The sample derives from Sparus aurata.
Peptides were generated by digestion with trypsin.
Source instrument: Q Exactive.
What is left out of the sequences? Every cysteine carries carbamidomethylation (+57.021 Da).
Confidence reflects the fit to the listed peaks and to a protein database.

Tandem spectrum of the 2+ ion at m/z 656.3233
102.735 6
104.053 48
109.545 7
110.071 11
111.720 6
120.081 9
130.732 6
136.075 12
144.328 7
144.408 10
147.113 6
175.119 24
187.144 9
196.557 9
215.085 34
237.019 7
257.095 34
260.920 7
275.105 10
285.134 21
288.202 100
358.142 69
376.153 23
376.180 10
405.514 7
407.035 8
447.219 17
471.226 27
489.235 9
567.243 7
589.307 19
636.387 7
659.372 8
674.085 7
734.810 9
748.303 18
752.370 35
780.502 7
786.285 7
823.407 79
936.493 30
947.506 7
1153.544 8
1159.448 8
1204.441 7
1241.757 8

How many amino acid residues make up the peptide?
Number of residues: 10.

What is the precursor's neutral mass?
The value is 1310.632 Da, the product of (m/z − 1.00728) and 2.

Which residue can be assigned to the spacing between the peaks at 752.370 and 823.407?
The residue mass of alanine (A) is 71.037, which matches the gap of 71.037.

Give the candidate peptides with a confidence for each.
[Acetyl]-TMTLAYWDIR
Confidence in the match: very strong, 99%
Runners-up: none found

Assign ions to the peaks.
y1 at 175.119 | y2 at 288.202 | y4 at 589.307 | y5 at 752.370 | y6 at 823.407 | y7 at 936.493 | b2 at 275.105 | b3 at 376.153 | b4 at 489.235 | b2-H2O at 257.095 | b3-H2O at 358.142 | b4-H2O at 471.226 | imm(M) at 104.053 | imm(Y) at 136.075

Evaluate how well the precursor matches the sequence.
Taking 656.3237 as the calculated m/z, the error equals -0.7 ppm.

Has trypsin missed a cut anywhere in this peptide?
No missed cleavages.

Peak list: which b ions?
b2, b3 and b4.